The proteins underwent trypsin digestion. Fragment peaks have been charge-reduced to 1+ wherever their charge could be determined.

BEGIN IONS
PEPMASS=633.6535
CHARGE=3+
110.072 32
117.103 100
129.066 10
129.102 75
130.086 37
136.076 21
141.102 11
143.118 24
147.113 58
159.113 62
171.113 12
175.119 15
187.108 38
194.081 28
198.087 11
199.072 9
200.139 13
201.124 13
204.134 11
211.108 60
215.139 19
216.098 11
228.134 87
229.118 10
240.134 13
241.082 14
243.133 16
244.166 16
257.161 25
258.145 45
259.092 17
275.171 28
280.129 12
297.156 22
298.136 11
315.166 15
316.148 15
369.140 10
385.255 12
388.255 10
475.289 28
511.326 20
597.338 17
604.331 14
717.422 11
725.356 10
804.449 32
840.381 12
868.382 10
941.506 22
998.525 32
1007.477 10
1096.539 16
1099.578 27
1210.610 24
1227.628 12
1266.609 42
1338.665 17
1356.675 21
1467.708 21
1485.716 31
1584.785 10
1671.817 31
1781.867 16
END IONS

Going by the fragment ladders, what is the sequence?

For precursor m/z 633.6535 and charge 3+: neutral mass 1897.939 Da.

y series, C-terminal end first, starting from the mass of water plus a proton (19.018):
y1 147.113: +128.095 = K
y2 275.171: +128.058 = Q
y3 388.255: +113.084 = L/I
y4 475.289: +87.034 = S
y5 604.331: +129.042 = E
y7 804.449: +200.118 = maybe L/I + S, or T + V; order not shown
y8 941.506: +137.057 = H
y9 998.525: +57.019 = G
y10 1099.578: +101.053 = T
y11 1227.628: +128.050 = Q
y12 1356.675: +129.047 = E
y13 1485.716: +129.041 = E
y14 1584.785: +99.069 = V
y15 1671.817: +87.032 = S
From the last y ion to the whole peptide (MH+): 227.13 = maybe A + R, or L/I + N, or Q + V; order not shown

Here is the b series, read from the N-terminus and starting from a proton (1.007):
b2 228.134: +227.127 = maybe A + R, or L/I + N, or Q + V; order not shown
b3 315.166: +87.032 = S

So far the sequence reads {227.127}SVEEQTGH{200.118}ESLQK, with masses in place of the unread parts. L = Leu or Ile.

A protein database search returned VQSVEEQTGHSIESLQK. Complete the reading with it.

VQ accounts for the 227.127 gap (calc. 227.127).
SI accounts for the 200.118 gap (calc. 200.116).
The peptide's calculated mass is 1897.938 Da.

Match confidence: 0.99
Assigned peaks: 147.113 is y1 +K, 275.171 is y2 +Q, 388.255 is y3 +L, 475.289 is y4 +S, 604.331 is y5 +E, 804.449 is y7 +SI, 941.506 is y8 +H, 998.525 is y9 +G, 1099.578 is y10 +T, 1227.628 is y11 +Q, 1356.675 is y12 +E, 1485.716 is y13 +E, 1584.785 is y14 +V, 1671.817 is y15 +S, 228.134 is b2 +VQ, 315.166 is b3 +S, 129.102 is y1-H2O, 130.086 is y1-NH3, 257.161 is y2-H2O, 258.145 is y2-NH3, 1210.610 is y11-NH3, 1338.665 is y12-H2O, 1467.708 is y13-H2O, 1781.867 is y16-H2O, 211.108 is b2-NH3, 297.156 is b3-H2O, 298.136 is b3-NH3, 200.139 is a2, 159.113 is internal-SV-CO, 187.108 is internal-SV, 198.087 is internal-QS-H2O, 201.124 is internal-SI, 215.139 is internal-IE-CO, 216.098 is internal-QS, 229.118 is internal-VE, 241.082 is internal-EE-H2O, 243.133 is internal-IE, 259.092 is internal-EE, 316.148 is internal-SVE, 110.072 is imm. H